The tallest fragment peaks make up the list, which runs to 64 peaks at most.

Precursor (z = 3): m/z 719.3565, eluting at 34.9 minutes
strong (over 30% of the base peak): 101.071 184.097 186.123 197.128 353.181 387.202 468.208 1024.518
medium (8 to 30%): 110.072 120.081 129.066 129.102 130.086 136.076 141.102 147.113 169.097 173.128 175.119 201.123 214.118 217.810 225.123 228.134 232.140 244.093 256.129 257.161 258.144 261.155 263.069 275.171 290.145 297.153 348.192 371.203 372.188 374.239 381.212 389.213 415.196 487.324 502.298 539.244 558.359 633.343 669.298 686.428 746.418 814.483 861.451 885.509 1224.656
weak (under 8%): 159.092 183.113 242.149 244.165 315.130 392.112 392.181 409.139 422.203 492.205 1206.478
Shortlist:
#1 [Gln->pyro-Glu]-QIQDAIDM[Oxidation]EK[Succinyl]AQQALVQK, 99%
Modifications: cyclisation to pyroglutamate on the N-terminus, oxidation on M8 and succinylation on K10 | Mass error: +0.4 ppm | Cleavages seen: 11 of 17 | Measured neutral mass: 2155.048 Da
Fragment annotation:
mz,ion
147.113,y1
275.171,y2
374.239,y3
487.324,y4
244.165,y4(2+)
558.359,y5
814.483,y7
885.509,y8
225.123,b2
353.181,b3
468.208,b4
539.244,b5
129.102,y1-18
130.086,y1-17
257.161,y2-18
258.144,y2-17
1224.656,y10-18
197.128,a2
315.130,internal QDA
392.112,internal DM[Oxidation]E
101.071,imm Q

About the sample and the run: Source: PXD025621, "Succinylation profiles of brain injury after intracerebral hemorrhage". This sample is of Mus musculus origin. Cleaved with trypsin. The peptide ions were fragmented by HCD; the mass spectrometer was Q Exactive HF.